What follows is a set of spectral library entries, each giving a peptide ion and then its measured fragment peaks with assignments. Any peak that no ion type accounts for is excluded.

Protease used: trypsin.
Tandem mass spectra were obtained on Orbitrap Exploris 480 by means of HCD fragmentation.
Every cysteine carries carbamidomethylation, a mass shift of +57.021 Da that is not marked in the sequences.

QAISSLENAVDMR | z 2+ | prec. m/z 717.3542
101.0707   0.148 (a1), 172.1075   0.254 (a2), 175.1193   0.230 (y1), 182.0920   0.188 (b2-18)
200.1025   0.500 (b2), 296.1595   0.180 (b3-17), 306.1589   0.488 (y2), 313.1869   0.355 (b3)
382.2083   0.170 (b4-18), 383.1913   0.141 (b4-17), 705.3336   0.306 (y6), 834.3760   0.460 (y7)
947.4586   0.316 (y8), 1034.4954   0.485 (y9), 1121.5249   1.000 (y10), 1234.6083   0.380 (y11)
Confidence: confident

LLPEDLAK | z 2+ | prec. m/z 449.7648
129.1020   0.164 (y1-18), 130.0861   0.045 (y1-17), 147.1126   0.094 (y1), 199.1801   0.818 (a2)
201.1238   0.039 (y2-17), 227.1017   0.041 (internal PE), 227.1747   0.206 (b2), 331.2338   0.045 (y3)
336.6809   0.353 (y6(2+)), 342.1288   0.125 (internal PED), 446.2589   0.077 (y4), 455.2112   0.081 (internal LPED)
526.2487   0.079 (internal PEDLA), 575.3010   0.089 (y5), 672.3552   1.000 (y6)
Confidence: confident

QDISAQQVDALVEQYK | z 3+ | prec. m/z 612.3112
101.0709   0.778 (a1), 129.1024   0.128 (y1-18), 130.0864   0.121 (y1-17), 131.0814   0.445 (internal SA-28)
147.1127   0.288 (y1), 159.0766   0.352 (internal SA), 215.1024   0.144 (internal VD), 244.0930   0.163 (b2)
300.1530   0.134 (internal DAL), 310.1751   0.191 (y2), 357.1768   0.312 (b3), 438.2340   0.142 (y3)
444.2074   0.141 (b4), 497.2350   0.262 (b5-18), 515.2458   0.327 (b5), 532.7795   0.837 (y9(2+))
567.2764   0.497 (y4), 625.2941   0.150 (b6-18), 643.3037   0.344 (b6), 666.3448   0.821 (y5)
754.3415   0.190 (b7-17), 771.3632   0.408 (b7), 779.4272   0.519 (y6), 850.4641   0.394 (y7)
965.4948   1.000 (y8), 1064.5560   0.584 (y9)
Confidence: confident

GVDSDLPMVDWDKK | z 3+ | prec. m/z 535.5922
129.1022   1.000 (a2), 147.1127   0.057 (y1), 157.0970   0.206 (b2), 275.2079   0.058 (y2)
300.0820   0.163 (internal DSD-18), 318.0928   0.314 (internal DSD), 509.7541   0.124 (y8(2+)), 576.3174   0.052 (y4)
691.3411   0.073 (y5), 724.8385   0.045 (y12(2+)), 744.2990   0.064 (internal PMVDWD), 790.4101   0.074 (y6)
921.4484   0.065 (y7), 1018.5019   0.521 (y8)
Confidence: confident

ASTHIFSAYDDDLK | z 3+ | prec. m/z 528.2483
110.0711   0.321 (immonium H), 120.0805   0.560 (immonium F), 129.1019   0.384 (y1-18), 136.0753   1.000 (immonium Y)
147.1125   0.266 (y1), 159.0760   0.149 (b2), 260.1953   0.236 (y2), 490.2506   0.151 (y4)
510.2621   0.197 (b5), 605.2765   0.499 (y5), 726.3575   0.181 (b7-18), 744.3681   0.139 (b7)
768.3386   0.500 (y6), 797.3919   0.209 (b8-18), 815.4003   0.162 (b8), 839.3753   0.150 (y7)
Confidence: confident